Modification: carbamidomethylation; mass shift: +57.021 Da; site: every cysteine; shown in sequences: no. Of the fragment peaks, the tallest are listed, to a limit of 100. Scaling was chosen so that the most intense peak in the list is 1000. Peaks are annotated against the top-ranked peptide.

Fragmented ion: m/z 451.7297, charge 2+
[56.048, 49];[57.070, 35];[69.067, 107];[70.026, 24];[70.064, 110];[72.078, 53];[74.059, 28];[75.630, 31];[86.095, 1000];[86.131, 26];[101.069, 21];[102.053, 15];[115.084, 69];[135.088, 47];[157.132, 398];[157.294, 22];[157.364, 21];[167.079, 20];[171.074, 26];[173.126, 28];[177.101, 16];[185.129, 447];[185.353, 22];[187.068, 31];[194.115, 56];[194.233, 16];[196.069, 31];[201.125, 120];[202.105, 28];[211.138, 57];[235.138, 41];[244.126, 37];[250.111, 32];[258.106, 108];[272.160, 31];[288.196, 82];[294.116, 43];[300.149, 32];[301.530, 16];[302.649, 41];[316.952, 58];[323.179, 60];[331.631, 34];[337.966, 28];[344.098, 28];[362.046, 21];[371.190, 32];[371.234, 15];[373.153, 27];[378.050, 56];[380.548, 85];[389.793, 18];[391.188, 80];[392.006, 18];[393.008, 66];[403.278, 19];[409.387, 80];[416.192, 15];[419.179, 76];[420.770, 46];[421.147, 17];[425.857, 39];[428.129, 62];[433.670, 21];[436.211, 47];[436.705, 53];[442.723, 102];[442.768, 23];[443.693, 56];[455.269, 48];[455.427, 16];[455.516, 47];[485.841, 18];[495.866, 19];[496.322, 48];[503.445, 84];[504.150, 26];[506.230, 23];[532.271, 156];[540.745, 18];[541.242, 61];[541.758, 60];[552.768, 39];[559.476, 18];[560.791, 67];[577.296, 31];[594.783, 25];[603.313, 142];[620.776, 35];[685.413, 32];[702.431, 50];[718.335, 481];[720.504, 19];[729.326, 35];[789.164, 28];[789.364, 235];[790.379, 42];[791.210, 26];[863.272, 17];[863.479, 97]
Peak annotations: y4 = 532.271; y5 = 603.313; y6 = 718.335; y7 = 789.364; b2 = 185.129; b4 = 371.190; a2 = 157.132; a3 = 272.160; precursor-H2O++ = 442.723; int(ADA) = 258.106; Imm-L/I = 86.095; Imm-E = 102.053
Call: IADALEDR, probability 80%

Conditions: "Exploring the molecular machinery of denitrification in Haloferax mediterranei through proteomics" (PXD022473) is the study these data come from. Organism(s): Haloferax mediterranei ATCC 33500. Conditions of this sample: strain: R-4 (ATCC 33500); material: membrane fraction (detergent micelles); genotype: wild type; treatment: anaerobic with 50 mM nitrate (denitrifying); time: 6 days anaerobic incubation; medium: 20% salt water with 0.5% yeast extract; extract: Triton X-100 solubilised membrane proteins; method: reversed-phase peptide LC, positive ESI QTOF, Auto MS/MS. Protein digestion was performed with trypsin. Spectra were acquired by CID fragmentation.